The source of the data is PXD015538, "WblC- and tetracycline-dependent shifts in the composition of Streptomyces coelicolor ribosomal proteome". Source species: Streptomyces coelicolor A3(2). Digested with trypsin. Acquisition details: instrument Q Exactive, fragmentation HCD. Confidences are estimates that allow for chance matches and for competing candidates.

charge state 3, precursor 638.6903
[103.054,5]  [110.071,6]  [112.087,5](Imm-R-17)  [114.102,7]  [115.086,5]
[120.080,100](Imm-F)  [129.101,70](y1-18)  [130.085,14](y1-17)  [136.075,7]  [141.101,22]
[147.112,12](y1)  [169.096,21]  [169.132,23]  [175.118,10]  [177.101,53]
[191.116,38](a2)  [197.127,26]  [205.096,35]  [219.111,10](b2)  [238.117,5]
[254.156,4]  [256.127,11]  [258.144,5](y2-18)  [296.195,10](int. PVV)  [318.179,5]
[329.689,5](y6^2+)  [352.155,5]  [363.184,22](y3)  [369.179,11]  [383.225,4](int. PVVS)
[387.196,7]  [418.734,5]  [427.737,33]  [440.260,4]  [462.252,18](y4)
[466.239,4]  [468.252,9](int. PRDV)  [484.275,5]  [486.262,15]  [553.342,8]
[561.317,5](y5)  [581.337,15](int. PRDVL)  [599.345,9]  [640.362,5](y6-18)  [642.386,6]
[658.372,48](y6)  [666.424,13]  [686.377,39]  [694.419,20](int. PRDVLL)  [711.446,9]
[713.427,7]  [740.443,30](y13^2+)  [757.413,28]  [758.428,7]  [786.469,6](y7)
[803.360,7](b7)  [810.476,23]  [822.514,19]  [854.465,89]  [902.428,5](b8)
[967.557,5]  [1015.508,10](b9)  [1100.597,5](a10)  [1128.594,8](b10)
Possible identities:
1) AFTDPRDVLLKPVVSEK - high
Mods: none | Chemical formula: C87H144N22O26 | Calculated monoisotopic mass: 1913.0622 Da | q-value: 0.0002 | Species: Streptomyces coelicolor | Neutral mass: 1913.049 Da